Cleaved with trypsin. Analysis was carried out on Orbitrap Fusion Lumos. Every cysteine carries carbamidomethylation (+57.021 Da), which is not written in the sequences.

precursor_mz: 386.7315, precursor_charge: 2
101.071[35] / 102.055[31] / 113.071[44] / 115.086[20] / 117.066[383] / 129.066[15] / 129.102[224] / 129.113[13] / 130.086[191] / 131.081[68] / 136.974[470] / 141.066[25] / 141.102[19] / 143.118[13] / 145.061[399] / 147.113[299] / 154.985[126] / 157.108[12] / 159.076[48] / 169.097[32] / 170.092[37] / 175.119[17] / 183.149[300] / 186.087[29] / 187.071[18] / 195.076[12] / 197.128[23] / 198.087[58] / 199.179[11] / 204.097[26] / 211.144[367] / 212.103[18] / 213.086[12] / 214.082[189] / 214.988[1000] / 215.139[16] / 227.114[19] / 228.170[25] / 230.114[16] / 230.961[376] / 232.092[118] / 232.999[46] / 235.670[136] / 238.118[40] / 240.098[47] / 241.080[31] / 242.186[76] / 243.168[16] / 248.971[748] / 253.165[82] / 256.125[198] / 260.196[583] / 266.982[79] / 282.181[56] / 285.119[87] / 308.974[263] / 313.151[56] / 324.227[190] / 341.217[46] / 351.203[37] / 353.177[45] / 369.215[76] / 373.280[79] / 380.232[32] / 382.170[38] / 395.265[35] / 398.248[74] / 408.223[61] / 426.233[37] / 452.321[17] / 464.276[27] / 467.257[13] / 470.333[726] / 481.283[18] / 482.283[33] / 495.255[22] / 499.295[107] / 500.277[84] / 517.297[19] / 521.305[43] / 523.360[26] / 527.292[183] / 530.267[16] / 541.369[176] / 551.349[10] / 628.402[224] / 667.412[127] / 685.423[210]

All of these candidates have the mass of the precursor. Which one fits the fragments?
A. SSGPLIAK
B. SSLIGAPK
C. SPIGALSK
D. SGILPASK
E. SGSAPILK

E

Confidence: confident, 99%
Ion assignments: 470.333 y4, 260.196 y2, 145.061 b2, 117.066 a2, 147.113 y1, 628.402 y6, 129.102 y1-H2O, 685.423 y7, 130.086 y1-NH3, 324.227 int. PIL, 214.082 b3-H2O, 541.369 y5, 235.670 y4(2+), 667.412 y7-H2O, 232.092 b3, 285.119 b4-H2O, 373.280 y3, 242.186 y2-H2O, 369.215 int. SAPI, 282.181 int. API, 313.151 int. GSAP, 382.170 b5-H2O, 395.265 int. APIL, 204.097 a3, 495.255 b6-H2O, 452.321 y4-H2O, 243.168 y2-NH3